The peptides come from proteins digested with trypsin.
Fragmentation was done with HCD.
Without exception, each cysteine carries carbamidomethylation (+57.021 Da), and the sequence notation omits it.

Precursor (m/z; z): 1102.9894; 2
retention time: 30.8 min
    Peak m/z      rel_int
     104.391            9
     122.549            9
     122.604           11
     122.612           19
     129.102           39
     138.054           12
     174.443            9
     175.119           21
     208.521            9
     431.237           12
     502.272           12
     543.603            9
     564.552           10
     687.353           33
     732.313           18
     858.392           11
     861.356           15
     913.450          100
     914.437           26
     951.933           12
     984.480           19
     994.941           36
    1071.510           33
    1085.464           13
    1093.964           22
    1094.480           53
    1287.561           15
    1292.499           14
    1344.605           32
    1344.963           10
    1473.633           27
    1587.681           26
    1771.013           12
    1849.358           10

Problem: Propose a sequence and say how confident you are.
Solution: SESGEKNEGSESAPEGQAQQR (almost certain)

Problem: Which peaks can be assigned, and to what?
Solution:
y1	175.12
y3	431.24
y4	502.27
y6	687.35
b7	732.31
y16++	858.39
b8	861.36
y8	913.45
y9	984.48
y19++	994.94
y10	1071.51
prec-H2O++	1093.96
prec-NH3++	1094.48
y12	1287.56
b13	1292.50
y13	1344.61
y14	1473.63
y15	1587.68

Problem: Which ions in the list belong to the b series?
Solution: b7, b8 and b13.

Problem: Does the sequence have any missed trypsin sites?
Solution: 1 skipped, after K6.